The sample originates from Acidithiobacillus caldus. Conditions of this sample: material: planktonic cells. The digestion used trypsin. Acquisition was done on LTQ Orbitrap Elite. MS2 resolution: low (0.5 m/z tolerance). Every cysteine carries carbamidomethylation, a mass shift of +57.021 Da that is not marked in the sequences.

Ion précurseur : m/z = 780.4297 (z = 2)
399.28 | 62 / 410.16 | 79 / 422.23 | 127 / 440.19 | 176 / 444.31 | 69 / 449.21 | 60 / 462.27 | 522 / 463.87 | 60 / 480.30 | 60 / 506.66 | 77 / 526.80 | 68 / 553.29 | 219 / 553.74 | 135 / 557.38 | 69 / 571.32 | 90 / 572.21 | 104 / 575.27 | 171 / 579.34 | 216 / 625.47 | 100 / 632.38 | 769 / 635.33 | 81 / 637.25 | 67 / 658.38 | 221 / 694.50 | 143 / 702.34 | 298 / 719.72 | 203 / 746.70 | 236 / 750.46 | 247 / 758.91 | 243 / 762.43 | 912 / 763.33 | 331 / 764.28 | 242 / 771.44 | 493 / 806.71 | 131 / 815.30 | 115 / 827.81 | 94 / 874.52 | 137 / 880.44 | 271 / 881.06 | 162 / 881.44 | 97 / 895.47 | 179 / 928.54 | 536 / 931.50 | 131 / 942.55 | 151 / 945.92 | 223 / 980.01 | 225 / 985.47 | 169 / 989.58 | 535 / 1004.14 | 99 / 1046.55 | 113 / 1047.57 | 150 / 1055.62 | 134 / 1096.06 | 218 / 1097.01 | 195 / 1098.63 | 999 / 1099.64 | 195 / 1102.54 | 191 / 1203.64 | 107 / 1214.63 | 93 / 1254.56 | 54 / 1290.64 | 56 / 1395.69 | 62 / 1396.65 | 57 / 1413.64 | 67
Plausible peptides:
  (+43.01)-LLSTLDELGIDSLK, probability 90%
Modifications: carbamylation on the N-terminus
Chemical formula: C68H118N16O25
Mass error: -0.4 ppm
Taxon: Acidithiobacillus caldus
Order not fixed by the main ion series: D11-L13
Peak identities: b4-H2O 440.19; y4-H2O 444.31; y4 462.27; b5-H2O 553.29; y5-H2O 557.38; b5 571.32; y5 575.27; y6 632.38; a6 658.38; y13++ 702.34; precursor-H2O++ 771.44; b7 815.30; y8 874.52; b8 928.54; b9 985.47; y9 989.58; b10 1098.63; b10 iso1 1099.64; y10 1102.54; y11 1203.64; y12 1290.64; b13-H2O 1395.69; b13-H2O iso1 1396.65; b13 1413.64